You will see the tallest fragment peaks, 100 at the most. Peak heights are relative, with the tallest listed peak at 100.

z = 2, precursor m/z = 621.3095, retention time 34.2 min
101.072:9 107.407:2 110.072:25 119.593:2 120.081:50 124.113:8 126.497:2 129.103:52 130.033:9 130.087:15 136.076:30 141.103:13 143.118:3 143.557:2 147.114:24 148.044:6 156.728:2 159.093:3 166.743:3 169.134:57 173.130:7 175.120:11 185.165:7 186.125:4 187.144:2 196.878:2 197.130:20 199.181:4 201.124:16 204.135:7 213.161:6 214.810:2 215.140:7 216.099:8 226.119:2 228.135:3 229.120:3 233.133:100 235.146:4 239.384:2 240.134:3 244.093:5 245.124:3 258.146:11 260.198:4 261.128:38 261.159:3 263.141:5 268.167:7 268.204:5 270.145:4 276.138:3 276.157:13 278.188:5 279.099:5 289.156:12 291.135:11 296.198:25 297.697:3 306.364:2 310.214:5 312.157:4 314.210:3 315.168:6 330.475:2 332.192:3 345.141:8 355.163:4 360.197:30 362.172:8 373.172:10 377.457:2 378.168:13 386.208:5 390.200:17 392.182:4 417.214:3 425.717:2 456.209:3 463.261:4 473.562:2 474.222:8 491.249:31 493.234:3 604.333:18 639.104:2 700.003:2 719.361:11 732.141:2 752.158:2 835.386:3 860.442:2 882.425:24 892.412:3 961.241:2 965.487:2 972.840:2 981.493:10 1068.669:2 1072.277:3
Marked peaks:
y1+	147.11
y2+	276.16
y3+	390.20
y4+	491.25
y5+	604.33
y6+	719.36
y7+	882.43
y8+	981.49
b2+	261.13
b3+	360.20
y1-H2O+	129.10
y1-NH3+	130.09
y2-H2O+	258.15
y3-NH3+	373.17
y4-NH3+	474.22
b2-CH4SO+	197.13
b3-CH4SO+	296.20
a2+	233.13
int. TNE	345.14
int. VYD	378.17
int. YDI	392.18
int. YDIT	493.23
immonium Y	136.08
Interpretation: M[+15.9949]LVYDITNEK [near certain]
Modified residues: oxidation on M1
Calculated mass: 1240.6009 Da
Explained intensity: 53%
Bonds covered: 8 of 9
Neutral mass: 1240.604 Da
Order taken from the database: M1-L2

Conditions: Sample from Homo sapiens. Experimental condition: clinical group: histologically normal; time: adult; material: B cells; extract: basic reversed-phase peptide fractionation; method: basic reversed-phase fractionation, LTQ Orbitrap Velos; fraction: 23. Fragmentation used: HCD.